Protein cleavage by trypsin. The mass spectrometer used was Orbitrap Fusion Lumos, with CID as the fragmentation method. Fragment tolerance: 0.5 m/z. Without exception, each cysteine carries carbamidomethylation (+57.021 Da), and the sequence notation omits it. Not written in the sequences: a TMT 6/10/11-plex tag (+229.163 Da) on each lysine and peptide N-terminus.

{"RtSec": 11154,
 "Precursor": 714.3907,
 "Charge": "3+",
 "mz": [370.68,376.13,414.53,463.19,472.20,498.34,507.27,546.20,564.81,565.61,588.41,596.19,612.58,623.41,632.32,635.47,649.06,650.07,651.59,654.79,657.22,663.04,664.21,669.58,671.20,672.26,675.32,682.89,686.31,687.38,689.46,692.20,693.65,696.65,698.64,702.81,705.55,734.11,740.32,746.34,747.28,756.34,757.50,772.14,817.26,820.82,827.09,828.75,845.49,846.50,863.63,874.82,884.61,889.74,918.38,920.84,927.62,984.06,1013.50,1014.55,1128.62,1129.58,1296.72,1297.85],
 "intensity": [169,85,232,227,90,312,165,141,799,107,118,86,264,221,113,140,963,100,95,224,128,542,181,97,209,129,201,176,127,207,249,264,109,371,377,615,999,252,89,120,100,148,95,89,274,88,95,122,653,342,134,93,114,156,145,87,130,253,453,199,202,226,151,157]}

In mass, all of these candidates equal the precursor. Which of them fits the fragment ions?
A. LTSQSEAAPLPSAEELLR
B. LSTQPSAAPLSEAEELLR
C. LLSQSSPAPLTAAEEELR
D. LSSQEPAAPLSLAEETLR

Option C, LLSQSSPAPLTAAEEELR. b and y ions that find a matching peak: 3 for A, 3 for B, 13 for C and 5 for D.

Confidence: 0.99
Labelled peaks: 546.20 -> y4+, 675.32 -> y5+, 746.34 -> y6+, 817.26 -> y7+, 918.38 -> y8+, 1128.62 -> y10+, 564.81 -> y10++, 1296.72 -> y12+, 649.06 -> y12++, 692.20 -> y13++, 671.20 -> b4+, 845.49 -> b6+, 1013.50 -> b8+, 612.58 -> b10++, 663.04 -> b11++, 698.64 -> b12++, 734.11 -> b13++, 927.62 -> b16++, 984.06 -> b17++, 657.22 -> y5-H2O+, 740.32 -> b5-H2O+, 689.46 -> b12-H2O++, 846.50 -> b6+ iso1, 1014.55 -> b8+ iso1